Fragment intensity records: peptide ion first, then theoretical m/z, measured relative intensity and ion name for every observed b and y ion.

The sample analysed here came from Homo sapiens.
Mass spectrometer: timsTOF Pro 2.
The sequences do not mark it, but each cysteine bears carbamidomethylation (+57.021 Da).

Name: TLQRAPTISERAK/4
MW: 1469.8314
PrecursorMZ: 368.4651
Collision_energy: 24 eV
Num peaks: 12
295.666 70 y5(2+)
451.259 76 y8(2+)
503.294 43 y4
564.828 70 y10(2+)
570.336 50 b5
590.326 97 y5
628.857 56 y11(2+)
667.389 62 b6
685.399 22 y12(2+)
703.410 100 y6
804.457 39 y7
972.547 48 y9

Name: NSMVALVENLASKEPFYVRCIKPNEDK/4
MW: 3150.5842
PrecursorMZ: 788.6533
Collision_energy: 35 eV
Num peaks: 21
202.082 19 b2
333.123 91 b3
432.191 100 b4
503.228 41 b5
602.278 68 y5
616.312 71 b6
715.381 53 b7
730.373 39 y6
784.898 70 y12(2+)
833.424 22 y13(2+)
897.946 61 y14(2+)
958.466 19 b9
1005.509 65 y16(2+)
1041.028 65 y17(2+)
1097.570 17 y18(2+)
1154.591 57 y19(2+)
1155.074 94 b20(2+)
1159.589 31 y9
1219.113 39 y20(2+)
1268.647 45 y21(2+)
1357.714 45 b13

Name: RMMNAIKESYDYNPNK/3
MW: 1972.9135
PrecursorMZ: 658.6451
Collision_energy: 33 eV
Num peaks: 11
358.208 19 y3
533.232 31 b4
604.269 85 b5
629.291 49 y10(2+)
717.353 21 b6
750.342 13 y6
751.842 44 b12(2+)
808.863 100 b13(2+)
913.405 40 y7
1000.437 50 y8
1129.480 23 y9

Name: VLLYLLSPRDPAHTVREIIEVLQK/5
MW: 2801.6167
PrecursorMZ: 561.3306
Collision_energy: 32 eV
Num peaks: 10
275.171 67 y2
326.244 99 b3
388.255 81 y3
489.307 60 b4
616.366 44 y5
768.449 100 y13(2+)
816.975 74 y14(2+)
842.535 75 y7
1037.594 77 b18(2+)
1044.582 84 y18(2+)

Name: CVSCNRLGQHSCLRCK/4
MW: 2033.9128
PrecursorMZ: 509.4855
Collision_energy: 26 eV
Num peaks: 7
412.199 52 y6(2+)
480.729 100 y7(2+)
576.329 36 y4
629.811 53 y10(2+)
736.359 64 y5
764.883 49 y12(2+)
823.391 47 y6

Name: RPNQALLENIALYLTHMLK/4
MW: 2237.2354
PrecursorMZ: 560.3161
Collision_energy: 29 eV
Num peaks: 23
248.635 69 b4(2+)
254.161 56 b2
284.154 70 b5(2+)
368.204 77 b3
453.249 51 y7(2+)
461.759 52 b8(2+)
496.263 100 b4
545.310 75 y9(2+)
567.300 85 b5
601.852 47 y10(2+)
629.344 31 y5
658.873 47 y11(2+)
680.384 59 b6
742.428 56 y6
779.937 64 y13(2+)
793.468 51 b7
905.491 80 y7
922.510 24 b8
1018.575 32 y8
1036.553 15 b9
1089.613 32 y9
1202.697 31 y10
1316.740 21 y11